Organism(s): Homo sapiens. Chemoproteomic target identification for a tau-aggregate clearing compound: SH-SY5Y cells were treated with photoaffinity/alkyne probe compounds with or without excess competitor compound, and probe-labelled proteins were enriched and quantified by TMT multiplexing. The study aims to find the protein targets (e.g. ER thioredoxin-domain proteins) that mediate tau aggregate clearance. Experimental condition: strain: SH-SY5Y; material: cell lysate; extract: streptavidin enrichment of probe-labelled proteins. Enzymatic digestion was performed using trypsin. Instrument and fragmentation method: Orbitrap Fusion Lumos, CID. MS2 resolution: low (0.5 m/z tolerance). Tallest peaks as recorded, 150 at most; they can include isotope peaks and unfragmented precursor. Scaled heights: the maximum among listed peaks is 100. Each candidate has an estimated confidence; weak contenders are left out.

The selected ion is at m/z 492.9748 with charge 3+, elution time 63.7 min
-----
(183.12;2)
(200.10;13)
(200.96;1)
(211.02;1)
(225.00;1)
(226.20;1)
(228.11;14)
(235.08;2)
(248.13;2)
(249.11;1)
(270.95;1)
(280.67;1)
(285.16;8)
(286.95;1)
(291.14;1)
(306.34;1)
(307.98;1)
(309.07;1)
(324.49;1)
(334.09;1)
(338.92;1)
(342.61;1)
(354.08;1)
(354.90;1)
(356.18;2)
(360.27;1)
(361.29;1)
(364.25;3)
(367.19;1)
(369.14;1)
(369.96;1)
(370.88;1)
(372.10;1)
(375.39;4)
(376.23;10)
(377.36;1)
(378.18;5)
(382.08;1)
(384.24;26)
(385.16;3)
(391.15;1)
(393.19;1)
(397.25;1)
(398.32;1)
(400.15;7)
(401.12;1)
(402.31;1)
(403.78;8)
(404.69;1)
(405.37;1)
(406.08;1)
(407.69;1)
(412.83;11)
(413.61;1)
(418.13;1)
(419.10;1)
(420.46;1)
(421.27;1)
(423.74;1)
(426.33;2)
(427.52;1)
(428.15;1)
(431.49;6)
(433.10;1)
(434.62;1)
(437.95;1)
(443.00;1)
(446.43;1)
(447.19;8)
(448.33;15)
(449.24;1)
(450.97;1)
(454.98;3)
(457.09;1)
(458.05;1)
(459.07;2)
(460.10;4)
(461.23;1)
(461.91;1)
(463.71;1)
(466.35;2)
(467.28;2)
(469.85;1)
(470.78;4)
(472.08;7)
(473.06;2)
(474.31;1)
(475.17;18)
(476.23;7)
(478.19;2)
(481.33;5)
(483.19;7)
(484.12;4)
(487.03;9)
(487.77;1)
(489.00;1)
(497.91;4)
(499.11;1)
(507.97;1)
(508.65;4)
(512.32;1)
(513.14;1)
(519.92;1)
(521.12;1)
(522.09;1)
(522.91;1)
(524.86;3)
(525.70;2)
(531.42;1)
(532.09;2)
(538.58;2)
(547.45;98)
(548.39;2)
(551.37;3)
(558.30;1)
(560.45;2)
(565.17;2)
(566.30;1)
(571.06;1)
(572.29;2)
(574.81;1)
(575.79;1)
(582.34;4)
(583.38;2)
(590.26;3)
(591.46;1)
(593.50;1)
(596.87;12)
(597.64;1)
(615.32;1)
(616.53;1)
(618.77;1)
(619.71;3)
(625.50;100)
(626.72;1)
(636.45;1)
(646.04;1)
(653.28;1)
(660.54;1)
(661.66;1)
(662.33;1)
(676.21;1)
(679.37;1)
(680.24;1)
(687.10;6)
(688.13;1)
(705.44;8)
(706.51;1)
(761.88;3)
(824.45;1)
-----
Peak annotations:
a2: 200.10
b2: 228.11
b3: 285.16
y4²⁺: 364.25
y1: 376.23
y1 13C: 377.36
b4: 384.24
b4 13C: 385.16
y5²⁺: 412.83
y6²⁺: 448.33
b5: 483.19
p-H2O³⁺: 487.03
y7²⁺: 497.91
y8²⁺: 547.45
b11²⁺: 551.37
b6: 582.34
b6 13C: 583.38
y9²⁺: 596.87
y10²⁺: 625.50
Candidates:
- NLGVVVAPHTLK(tmt) [confident, 99%]
PTMs: a TMT 6/10/11-plex tag on K12 | Molecular formula: C65[13C]4H118N17[15N]O17 | Calculated monoisotopic mass: 1475.9027 Da | From protein: Large ribosomal subunit protein bL9m (MRPL9, Q9BYD2) | Location: 196-207 | Measured neutral mass: 1475.903 Da